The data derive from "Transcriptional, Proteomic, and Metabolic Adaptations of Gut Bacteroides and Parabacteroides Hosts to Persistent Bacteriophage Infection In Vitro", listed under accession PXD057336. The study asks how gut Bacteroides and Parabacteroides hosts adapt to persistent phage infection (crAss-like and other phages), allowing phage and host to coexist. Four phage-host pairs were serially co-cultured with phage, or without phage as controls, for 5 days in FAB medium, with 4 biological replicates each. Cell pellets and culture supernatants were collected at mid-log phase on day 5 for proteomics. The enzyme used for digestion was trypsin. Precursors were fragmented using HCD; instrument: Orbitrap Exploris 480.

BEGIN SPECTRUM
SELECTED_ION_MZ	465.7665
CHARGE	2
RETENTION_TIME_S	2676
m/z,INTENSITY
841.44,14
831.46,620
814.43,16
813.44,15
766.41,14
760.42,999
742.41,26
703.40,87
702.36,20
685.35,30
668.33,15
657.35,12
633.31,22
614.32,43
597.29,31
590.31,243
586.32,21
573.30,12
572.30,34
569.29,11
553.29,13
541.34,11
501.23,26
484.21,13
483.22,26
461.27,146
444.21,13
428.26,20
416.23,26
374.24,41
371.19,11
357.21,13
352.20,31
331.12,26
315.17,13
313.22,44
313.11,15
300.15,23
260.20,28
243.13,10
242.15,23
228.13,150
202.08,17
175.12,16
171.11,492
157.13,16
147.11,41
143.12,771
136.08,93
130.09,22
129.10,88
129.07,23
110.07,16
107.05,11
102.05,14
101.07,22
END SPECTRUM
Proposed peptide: VAGLESNIK (99%)
Modifications: none
Monoisotopic mass: 929.5182 Da
Error: +0.3 ppm
Intensity explained: 88%
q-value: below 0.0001
Order not shown by the fragments: none
Explained peaks:
* 147.11 = y1 +K
* 260.20 = y2 +I
* 374.24 = y3 +N
* 461.27 = y4 +S
* 590.31 = y5 +E
* 703.40 = y6 +L
* 352.20 = y6²⁺
* 760.42 = y7 +G
* 831.46 = y8 +A
* 416.23 = y8²⁺
* 171.11 = b2 +VA
* 228.13 = b3 +G
* 129.10 = y1-H2O
* 130.09 = y1-NH3
* 357.21 = y3-NH3
* 572.30 = y5-H2O
* 742.41 = y7-H2O
* 813.44 = y8-H2O
* 814.43 = y8-NH3
* 766.41 = b8-H2O
* 143.12 = a2
* 101.07 = internal AG-CO
* 129.07 = internal AG
* 202.08 = internal SN
* 242.15 = internal AGL
* 243.13 = internal LE
* 300.15 = internal GLE
* 313.11 = internal ESN-H2O
* 315.17 = internal SNI
* 331.12 = internal ESN
* 371.19 = internal AGLE
* 102.05 = Imm-E